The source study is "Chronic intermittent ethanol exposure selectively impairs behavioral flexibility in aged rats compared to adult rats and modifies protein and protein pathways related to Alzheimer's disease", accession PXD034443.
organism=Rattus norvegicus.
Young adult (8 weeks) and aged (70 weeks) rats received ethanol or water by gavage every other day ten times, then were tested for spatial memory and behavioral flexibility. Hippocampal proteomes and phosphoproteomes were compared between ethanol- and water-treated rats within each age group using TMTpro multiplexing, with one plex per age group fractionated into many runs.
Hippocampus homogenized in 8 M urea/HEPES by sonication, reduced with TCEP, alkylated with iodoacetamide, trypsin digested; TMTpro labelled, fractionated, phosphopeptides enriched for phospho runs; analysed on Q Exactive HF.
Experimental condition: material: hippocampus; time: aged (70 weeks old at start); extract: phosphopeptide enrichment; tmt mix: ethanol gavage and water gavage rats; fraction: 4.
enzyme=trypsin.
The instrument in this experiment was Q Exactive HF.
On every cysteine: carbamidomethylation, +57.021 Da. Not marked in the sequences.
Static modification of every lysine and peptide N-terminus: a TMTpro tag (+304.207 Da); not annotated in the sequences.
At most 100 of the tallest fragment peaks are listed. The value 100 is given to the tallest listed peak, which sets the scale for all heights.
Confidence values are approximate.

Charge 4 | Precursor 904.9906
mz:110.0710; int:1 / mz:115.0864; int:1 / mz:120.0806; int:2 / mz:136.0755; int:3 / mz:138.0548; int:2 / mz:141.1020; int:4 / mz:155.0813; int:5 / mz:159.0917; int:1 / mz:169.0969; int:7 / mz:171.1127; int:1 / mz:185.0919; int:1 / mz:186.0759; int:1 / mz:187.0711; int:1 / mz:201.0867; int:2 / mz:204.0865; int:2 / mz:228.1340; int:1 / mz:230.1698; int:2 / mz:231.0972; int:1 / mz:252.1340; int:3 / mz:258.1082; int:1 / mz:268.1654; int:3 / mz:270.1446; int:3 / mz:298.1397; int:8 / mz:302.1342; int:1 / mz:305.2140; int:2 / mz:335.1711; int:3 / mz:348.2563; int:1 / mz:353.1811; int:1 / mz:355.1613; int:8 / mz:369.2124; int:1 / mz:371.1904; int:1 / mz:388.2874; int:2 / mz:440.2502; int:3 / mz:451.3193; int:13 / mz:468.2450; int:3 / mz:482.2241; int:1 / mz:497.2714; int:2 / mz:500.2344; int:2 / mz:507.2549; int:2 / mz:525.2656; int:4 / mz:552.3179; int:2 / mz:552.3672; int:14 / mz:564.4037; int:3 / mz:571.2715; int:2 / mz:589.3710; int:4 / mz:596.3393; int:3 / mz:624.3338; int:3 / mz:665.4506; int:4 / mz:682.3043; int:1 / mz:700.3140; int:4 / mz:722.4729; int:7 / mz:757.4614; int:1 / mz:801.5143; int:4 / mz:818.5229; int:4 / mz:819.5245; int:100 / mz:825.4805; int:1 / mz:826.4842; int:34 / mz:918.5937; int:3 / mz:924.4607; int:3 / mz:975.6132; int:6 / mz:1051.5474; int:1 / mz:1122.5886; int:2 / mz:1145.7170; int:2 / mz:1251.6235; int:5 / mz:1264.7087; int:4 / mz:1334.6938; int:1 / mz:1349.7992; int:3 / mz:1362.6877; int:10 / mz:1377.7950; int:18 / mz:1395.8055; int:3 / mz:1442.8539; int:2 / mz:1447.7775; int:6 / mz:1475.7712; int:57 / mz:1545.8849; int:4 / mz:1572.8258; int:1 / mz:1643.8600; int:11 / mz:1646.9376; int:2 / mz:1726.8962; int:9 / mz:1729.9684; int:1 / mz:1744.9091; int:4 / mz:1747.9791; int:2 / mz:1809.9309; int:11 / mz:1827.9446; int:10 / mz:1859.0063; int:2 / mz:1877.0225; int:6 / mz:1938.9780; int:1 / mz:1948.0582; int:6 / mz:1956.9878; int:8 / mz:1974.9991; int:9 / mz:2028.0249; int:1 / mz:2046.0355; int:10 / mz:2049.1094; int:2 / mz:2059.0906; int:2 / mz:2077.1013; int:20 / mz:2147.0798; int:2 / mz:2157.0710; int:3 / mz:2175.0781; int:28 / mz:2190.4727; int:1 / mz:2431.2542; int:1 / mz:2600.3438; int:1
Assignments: y1+ (451.3193), y2+ (552.3672), y3+ (665.4506), y4+ (722.4729), y5+ (819.5245), y6+ (918.5937), y7+ (975.6132), y9+ (1145.7170), y12+ (1442.8539), b2+ (589.3710), b4+ (757.4614), b5+ (924.4607), b9+ (1362.6877), b10+ (1475.7712), b11+ (1572.8258), b12+ (1643.8600), b13+ (1744.9091), b15+ (1974.9991), b16+ (2046.0355), b17+ (2175.0781), y5-H2O+ (801.5143), b5-H3PO4+ (826.4842), b9-H3PO4+ (1264.7087), b10-H3PO4+ (1377.7950), b12-H3PO4+ (1545.8849), b13-H3PO4+ (1646.9376), b13-H2O+ (1726.8962), b14-H3PO4+ (1747.9791), b14-H2O+ (1827.9446), b15-H3PO4+ (1877.0225), b15-H2O+ (1956.9878), b16-H3PO4+ (1948.0582), b16-H2O+ (2028.0249), b17-H3PO4+ (2077.1013), b17-H2O+ (2157.0710), b21-H3PO4+ (2431.2542), a9+ (1334.6938), a10+ (1447.7775), a17+ (2147.0798), int. PA-CO (141.1020), int. PG (155.0813), int. PA (169.0969), int. GL (171.1127), int. EG (187.0711), int. EA (201.0867), int. GLG (228.1340), int. TE (231.0972), int. PAT-H2O (252.1340), int. AEG (258.1082), int. PGL (268.1654), int. PAT (270.1446), int. AEP (298.1397), int. TEA (302.1342), int. PAEG (355.1613), int. PGLT (369.2124), int. PATT (371.1904), int. PAEGL (468.2450), int. PATTE (500.2344), int. PAEGLG (525.2656), int. PPPFL (552.3179), int. PATTEA (571.2715), immonium F (120.0806), whole tag (305.2140)
Possible identities:
1. QRPAS[Phospho]PPPFLPATTEAEPAEGLGVPGLTK, very strong
Mods: phosphorylation on S5
Chemical formula: C148[13C]14H261N36[15N]4O50P
Calculated mass: 3615.9199 Da
Bond coverage: 19 of 28
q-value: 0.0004